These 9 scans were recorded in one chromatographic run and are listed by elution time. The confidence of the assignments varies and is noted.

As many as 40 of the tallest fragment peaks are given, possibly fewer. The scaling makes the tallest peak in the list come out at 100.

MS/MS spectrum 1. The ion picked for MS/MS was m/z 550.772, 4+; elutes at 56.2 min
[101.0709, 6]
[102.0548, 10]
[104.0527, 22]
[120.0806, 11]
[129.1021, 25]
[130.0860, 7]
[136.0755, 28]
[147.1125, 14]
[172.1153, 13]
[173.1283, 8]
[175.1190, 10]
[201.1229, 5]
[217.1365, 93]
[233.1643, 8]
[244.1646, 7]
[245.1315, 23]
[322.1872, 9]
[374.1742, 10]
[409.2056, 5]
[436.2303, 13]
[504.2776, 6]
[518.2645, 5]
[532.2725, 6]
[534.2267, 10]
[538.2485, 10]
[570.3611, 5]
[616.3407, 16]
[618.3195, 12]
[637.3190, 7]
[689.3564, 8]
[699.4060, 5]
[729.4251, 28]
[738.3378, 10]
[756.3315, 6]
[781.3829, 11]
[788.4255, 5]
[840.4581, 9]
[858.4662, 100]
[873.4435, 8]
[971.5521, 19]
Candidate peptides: {"LFVHHIQNAEN(+0.98)GTTVEFDK": 0.45, "LFVHHIQN(+0.98)AENGTTVEFDK": 0.10}
Measured neutral mass: 2199.059 Da
Matched peaks (first sequence): 101.07 [Imm-Q] | 102.05 [Imm-E] | 120.08 [Imm-F] | 129.10 [y1-H2O] | 130.09 [y1-NH3] | 147.11 [y1] | 233.16 [a2] | 409.21 [y3] | 538.25 [y4] | 616.34 [b5-H2O] | 637.32 [y5] | 729.43 [b6-H2O] | 858.47 [b7-NH3]

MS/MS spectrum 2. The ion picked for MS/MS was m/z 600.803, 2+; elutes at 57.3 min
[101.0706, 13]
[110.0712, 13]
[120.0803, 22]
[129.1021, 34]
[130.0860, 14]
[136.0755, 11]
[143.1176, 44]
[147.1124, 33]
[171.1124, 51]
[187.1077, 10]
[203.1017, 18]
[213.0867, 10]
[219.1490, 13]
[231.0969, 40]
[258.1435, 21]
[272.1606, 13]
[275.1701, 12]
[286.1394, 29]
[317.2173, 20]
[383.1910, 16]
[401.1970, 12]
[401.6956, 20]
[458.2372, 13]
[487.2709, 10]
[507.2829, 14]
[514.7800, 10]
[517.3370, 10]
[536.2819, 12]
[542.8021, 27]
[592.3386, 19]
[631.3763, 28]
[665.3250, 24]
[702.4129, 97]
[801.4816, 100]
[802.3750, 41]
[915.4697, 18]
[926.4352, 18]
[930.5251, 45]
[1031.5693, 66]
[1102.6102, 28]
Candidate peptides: {"GDILHNFEQK": 0.99}
Bonds covered: 6 of 9
Measured neutral mass: 1199.591 Da
Order not fixed by the main ion series: G1-D2, N6-E8
Matched peaks: 101.07 [Imm-Q] | 110.07 [Imm-H] | 120.08 [Imm-F] | 129.10 [y1-H2O] | 130.09 [y1-NH3] | 147.11 [y1] | 258.14 [a3] | 275.17 [y2] | 286.14 [b3] | 401.70 [y6^2+] | 458.24 [y7^2+] | 514.78 [y8^2+] | 536.28 [b5] | 665.33 [y5] | 915.47 [y7] | 926.44 [b8]

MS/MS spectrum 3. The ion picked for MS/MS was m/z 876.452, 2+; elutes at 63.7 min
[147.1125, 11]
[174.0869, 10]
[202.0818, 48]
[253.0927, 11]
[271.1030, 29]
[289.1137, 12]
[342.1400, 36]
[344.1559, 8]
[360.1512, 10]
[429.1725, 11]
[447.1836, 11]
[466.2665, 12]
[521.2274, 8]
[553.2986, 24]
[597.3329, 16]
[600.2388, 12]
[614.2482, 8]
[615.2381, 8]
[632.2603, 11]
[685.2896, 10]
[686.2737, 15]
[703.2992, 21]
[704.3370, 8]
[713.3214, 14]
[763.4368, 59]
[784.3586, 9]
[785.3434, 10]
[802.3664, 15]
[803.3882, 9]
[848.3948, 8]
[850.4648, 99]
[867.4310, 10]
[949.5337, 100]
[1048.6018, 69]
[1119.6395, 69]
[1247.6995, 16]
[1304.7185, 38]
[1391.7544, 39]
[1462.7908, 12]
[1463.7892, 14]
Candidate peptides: {"NSSASGQAVVSPISGYVK with an M+1 precursor": 0.99}
Bonds covered: 13 of 17
Measured neutral mass: 1750.889 Da (M+1 peak)
Order not fixed by the main ion series: N1-S2, P12-I13, G15-V17
Matched peaks: 147.11 [y1] | 174.09 [a2] | 202.08 [b2] | 271.10 [b3-H2O] | 289.11 [b3] | 342.14 [b4-H2O] | 344.16 [ASGQ internal] | 360.15 [b4] | 429.17 [b5-H2O] | 447.18 [b5] | 466.27 [y4] | 553.30 [y5] | 614.25 [b7-H2O] | 615.24 [b7-NH3] | 632.26 [b7] | 685.29 [b8-H2O] | 686.27 [b8-NH3] | 703.30 [b8] | 763.44 [y7] | 784.36 [b9-H2O] | 785.34 [b9-NH3] | 802.37 [b9] | 850.46 [y8] | 867.43 [precursor-NH3^2+] | 949.53 [y9] | 1048.60 [y10] | 1119.64 [y11] | 1247.70 [y12] | 1304.72 [y13] | 1391.75 [y14] | 1462.79 [y15] | 1463.79 [y15 13C]

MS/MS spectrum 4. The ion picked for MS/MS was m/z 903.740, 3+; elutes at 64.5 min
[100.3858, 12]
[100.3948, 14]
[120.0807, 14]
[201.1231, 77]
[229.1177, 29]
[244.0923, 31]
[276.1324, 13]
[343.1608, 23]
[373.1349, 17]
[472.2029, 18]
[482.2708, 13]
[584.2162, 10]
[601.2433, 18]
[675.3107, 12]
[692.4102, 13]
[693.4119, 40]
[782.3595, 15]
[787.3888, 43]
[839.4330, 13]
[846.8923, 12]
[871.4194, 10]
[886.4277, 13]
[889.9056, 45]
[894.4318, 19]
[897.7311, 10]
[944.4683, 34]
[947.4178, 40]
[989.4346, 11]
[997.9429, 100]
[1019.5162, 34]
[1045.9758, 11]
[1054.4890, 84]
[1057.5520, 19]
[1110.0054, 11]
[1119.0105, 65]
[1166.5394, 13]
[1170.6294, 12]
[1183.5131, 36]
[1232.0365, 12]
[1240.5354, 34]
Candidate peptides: {"DLNEELTDSQMNRPYDSPHSFGR with an M+1 precursor": 0.90}
Bonds covered: 9 of 22
Measured neutral mass: 2708.198 Da (M+1 peak)
Order not fixed by the main ion series: D1-L2, S9-Q10, M11-D16, S17-R23
Matched peaks: 120.08 [Imm-F] | 201.12 [a2] | 229.12 [b2] | 244.09 [NE internal] | 343.16 [b3] | 373.13 [NEE internal] | 472.20 [b4] | 584.22 [b5-NH3] | 601.24 [b5] | 782.36 [y13^2+] | 787.39 [y7] | 889.91 [y15^2+] | 897.73 [precursor-NH3^3+] | 947.42 [y16^2+] | 989.43 [y17-NH3^2+] | 997.94 [y17^2+] | 1045.98 [y18-NH3^2+] | 1054.49 [y18^2+] | 1110.01 [y19-H2O^2+] | 1119.01 [y19^2+] | 1183.51 [y20^2+] | 1232.04 [y21-NH3^2+] | 1240.54 [y21^2+]

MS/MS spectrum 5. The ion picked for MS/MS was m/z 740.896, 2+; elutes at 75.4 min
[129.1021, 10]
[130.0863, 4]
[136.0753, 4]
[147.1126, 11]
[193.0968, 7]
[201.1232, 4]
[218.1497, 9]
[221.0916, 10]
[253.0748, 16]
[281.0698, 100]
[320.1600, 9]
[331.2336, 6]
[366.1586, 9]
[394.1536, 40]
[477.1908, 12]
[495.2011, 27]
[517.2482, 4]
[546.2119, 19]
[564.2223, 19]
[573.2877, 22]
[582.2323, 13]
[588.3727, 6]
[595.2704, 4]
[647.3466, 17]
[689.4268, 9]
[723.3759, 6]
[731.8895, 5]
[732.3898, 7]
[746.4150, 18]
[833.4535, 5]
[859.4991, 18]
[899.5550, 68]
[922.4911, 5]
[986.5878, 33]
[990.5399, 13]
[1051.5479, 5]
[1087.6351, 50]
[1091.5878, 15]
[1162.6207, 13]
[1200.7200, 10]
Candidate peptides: {"C(+39.99)HITSPITGTVLAK": 0.75}
Measured neutral mass: 1479.777 Da
Matched peaks: 129.10 [y1-H2O] | 130.09 [y1-NH3] | 147.11 [y1] | 201.12 [y2-NH3] | 218.15 [y2] | 253.07 [a2] | 281.07 [b2] | 331.23 [y3] | 366.16 [a3] | 394.15 [b3] | 477.19 [b4-H2O] | 495.20 [b4] | 564.22 [b5-H2O] | 582.23 [b5] | 588.37 [y6] | 731.89 [precursor-H2O^2+] | 732.39 [precursor-H2O^2+ 13C] | 899.56 [y9] | 986.59 [y10] | 1087.64 [y11] | 1200.72 [y12]

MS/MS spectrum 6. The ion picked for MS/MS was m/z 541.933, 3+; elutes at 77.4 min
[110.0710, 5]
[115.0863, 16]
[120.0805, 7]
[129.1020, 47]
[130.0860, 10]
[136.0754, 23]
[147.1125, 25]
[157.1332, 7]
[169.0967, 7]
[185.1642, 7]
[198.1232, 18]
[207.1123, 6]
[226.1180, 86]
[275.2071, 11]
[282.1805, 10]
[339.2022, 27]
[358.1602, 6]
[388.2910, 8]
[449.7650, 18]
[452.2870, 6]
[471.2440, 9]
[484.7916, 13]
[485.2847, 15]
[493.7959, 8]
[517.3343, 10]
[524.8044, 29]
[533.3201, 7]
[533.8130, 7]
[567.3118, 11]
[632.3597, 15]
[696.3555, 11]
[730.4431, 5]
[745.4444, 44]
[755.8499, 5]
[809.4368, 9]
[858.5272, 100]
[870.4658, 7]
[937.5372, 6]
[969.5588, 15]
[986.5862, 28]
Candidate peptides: {"YADLHTIM(+15.99)TDAISR with an M+1 precursor": 0.40, "LDYPDSAEGLVGPYK": 0.10}
Different peptides fit this precursor.
Measured neutral mass: 1622.777 Da (M+1 peak)
Matched peaks (first sequence): 110.07 [Imm-H] | 136.08 [Imm-Y] | 207.11 [a2]

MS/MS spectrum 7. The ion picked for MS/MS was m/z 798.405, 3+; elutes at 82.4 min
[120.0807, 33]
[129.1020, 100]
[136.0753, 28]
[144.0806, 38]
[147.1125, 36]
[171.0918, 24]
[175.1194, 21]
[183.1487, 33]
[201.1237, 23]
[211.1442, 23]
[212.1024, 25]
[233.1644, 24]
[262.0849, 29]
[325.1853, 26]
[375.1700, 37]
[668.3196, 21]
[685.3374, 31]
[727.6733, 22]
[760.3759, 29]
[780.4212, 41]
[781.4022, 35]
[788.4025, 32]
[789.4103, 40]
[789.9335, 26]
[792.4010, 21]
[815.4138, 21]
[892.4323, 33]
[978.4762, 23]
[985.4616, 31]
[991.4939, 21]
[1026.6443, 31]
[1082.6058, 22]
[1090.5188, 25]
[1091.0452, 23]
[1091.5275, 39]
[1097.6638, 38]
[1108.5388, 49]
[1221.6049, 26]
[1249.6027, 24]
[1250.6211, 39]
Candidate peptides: {"LPNLDTYPEIKPQYVTPEM(+15.99)K with an M+1 precursor": 0.45}
Measured neutral mass: 2392.193 Da (M+1 peak)
Matched peaks: 129.10 [y1-H2O] | 136.08 [Imm-Y] | 147.11 [y1] | 183.15 [a2] | 211.14 [b2] | 212.10 [y3^2+] | 325.19 [b3] | 760.38 [y19^3+] | 788.40 [y13^2+] | 792.40 [precursor-NH3^3+] | 1090.52 [y9-H2O] | 1091.53 [y18^2+] | 1108.54 [y9]

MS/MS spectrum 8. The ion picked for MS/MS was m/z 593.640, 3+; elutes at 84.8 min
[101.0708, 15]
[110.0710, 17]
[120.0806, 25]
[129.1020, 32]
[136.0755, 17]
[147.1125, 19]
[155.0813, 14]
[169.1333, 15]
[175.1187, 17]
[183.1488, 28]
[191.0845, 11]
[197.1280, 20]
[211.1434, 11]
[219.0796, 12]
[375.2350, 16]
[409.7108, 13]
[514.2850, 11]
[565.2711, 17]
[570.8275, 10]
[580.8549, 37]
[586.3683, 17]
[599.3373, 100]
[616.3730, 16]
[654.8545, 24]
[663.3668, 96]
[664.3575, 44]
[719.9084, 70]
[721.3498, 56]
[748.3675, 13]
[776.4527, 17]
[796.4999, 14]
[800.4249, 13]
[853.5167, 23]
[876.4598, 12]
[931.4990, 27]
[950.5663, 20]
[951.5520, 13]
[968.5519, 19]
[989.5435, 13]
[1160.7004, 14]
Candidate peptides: {"N(+0.98)GDEMAPITQFVSIKK": 0.70, "NGDEMAPITQFVSIKK with an M+1 precursor": 0.10}
The extra dalton could be deamidation or an isotope peak.
Measured neutral mass: 1777.898 Da
Matched peaks (first sequence): 101.07 [Imm-Q] | 120.08 [Imm-F] | 129.10 [y1-H2O] | 147.11 [y1] | 580.85 [y10^2+] | 616.37 [y11^2+] | 950.57 [y8] | 1160.70 [y10]

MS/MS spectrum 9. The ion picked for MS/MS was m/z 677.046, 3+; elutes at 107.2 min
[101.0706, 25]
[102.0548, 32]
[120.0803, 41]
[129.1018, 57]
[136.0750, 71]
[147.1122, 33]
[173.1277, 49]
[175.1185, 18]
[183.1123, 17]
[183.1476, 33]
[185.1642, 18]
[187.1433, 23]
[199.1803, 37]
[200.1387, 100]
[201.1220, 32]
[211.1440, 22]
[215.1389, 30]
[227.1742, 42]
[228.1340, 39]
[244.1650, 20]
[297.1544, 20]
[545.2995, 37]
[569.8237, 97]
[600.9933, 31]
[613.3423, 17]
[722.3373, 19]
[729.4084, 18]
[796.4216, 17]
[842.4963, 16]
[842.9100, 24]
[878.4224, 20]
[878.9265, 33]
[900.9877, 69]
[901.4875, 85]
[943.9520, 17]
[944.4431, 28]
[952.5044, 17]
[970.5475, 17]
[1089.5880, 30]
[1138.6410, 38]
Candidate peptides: unidentified
Measured neutral mass: 2028.116 Da

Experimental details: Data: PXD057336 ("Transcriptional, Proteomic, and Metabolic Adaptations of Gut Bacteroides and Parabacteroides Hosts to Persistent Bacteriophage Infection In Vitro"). Pellets and lyophilized supernatants were lysed in SDS/TEAB, reduced with DTT, alkylated with IAA and trypsin-digested on S-Trap columns. 1D nanoLC-MS/MS ran on a 75 cm C18 column with a 140 min gradient on an Orbitrap Exploris 480, top-15 DDA. The proteins underwent trypsin digestion. Acquisition details: instrument Orbitrap Exploris 480, fragmentation HCD.